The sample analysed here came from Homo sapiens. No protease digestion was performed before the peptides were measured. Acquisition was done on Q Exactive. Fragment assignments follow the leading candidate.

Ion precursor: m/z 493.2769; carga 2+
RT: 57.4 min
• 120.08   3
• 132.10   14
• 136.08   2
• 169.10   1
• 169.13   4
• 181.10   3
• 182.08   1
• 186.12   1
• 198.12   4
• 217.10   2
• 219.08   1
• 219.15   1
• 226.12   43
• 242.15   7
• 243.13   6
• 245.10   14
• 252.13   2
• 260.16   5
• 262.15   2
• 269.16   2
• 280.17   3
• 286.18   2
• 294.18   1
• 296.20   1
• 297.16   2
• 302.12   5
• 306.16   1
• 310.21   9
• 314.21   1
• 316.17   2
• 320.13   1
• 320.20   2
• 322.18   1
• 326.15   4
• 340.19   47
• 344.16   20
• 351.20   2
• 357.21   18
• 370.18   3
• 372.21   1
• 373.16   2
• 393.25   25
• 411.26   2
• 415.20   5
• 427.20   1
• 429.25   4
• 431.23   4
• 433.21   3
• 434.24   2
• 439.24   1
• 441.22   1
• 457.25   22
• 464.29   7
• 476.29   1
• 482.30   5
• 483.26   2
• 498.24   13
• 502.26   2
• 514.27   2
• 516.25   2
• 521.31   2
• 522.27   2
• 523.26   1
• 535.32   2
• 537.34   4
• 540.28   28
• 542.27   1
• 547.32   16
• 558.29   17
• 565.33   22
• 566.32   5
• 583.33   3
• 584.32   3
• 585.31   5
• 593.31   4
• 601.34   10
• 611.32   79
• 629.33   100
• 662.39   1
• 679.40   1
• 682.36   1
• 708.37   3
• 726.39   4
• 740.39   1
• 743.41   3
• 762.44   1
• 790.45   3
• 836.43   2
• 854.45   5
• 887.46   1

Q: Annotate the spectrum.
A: y1 at 132.10, int AP at 169.10, b2-CH4SO at 181.10, int PQ-CO at 198.12, a2 at 217.10, int PQ at 226.12, y2-H2O at 242.15, y2-NH3 at 243.13, b2 at 245.10, y2 at 260.16, b3-CH4SO at 280.17, int LTA at 286.18, int VLT-H2O at 296.20, int APQ at 297.16, int PVL at 310.21, int VLT at 314.21, a3 at 316.17, b3-H2O at 326.15, y3-NH3 at 340.19, b3 at 344.16, y3 at 357.21, b4-CH4SO at 393.25, int PVLT at 411.26, a4 at 429.25, b4-H2O at 439.24, b4 at 457.25, int PVLTA at 482.30, b5-H2O at 540.28, b5 at 558.29, b6-CH4SO at 565.33, a6 at 601.34, b6-H2O at 611.32, b6 at 629.33, b7-CH4SO at 662.39, b7-H2O at 708.37, b7 at 726.39, b8-CH4SO at 790.45, b8-H2O at 836.43, b8 at 854.45

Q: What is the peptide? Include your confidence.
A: M[+15.9949]PVLTAPQL
Probability correct: 99%

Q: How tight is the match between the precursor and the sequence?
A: With a calculated m/z of 493.2730, the error comes to +8.0 ppm.